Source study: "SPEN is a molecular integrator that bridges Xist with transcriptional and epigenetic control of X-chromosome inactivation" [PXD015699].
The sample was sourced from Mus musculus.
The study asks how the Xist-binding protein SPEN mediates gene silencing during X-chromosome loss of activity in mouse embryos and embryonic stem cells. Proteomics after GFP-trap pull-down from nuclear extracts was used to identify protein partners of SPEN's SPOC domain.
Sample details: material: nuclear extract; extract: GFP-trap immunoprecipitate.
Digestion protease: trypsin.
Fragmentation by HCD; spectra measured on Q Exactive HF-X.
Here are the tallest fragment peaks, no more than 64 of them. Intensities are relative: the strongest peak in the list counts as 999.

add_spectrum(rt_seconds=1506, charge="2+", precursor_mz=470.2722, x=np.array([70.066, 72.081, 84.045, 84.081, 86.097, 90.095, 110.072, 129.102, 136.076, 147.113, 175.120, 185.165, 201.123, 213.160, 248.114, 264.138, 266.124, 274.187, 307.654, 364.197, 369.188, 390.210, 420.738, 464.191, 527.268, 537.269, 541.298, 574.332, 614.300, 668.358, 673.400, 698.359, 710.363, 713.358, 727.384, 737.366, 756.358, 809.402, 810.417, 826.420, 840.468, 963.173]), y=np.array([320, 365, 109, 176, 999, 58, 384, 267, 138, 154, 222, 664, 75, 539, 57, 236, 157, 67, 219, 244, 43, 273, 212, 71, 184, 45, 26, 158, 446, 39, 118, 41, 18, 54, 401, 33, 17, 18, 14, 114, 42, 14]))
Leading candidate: VLLSHGASR
Est. probability: 0.99
Also possible: none in contention
Explained intensity: 73%
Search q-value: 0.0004
Taxon: Mus musculus
Observed mass: 938.530 Da
Order taken from the database: G6-S8
Fragment ions: 72.081: imm. V, 86.097: imm. L/I, 110.072: imm. H, 175.120: y1, 185.165: a2, 201.123: int LS, 213.160: b2, 264.138: y5^2, 266.124: int HGA, 307.654: y6^2, 364.197: y7^2, 390.210: y4, 420.738: y8^2, 527.268: y5, 614.300: y6, 710.363: y7-NH3, 727.384: y7, 840.468: y8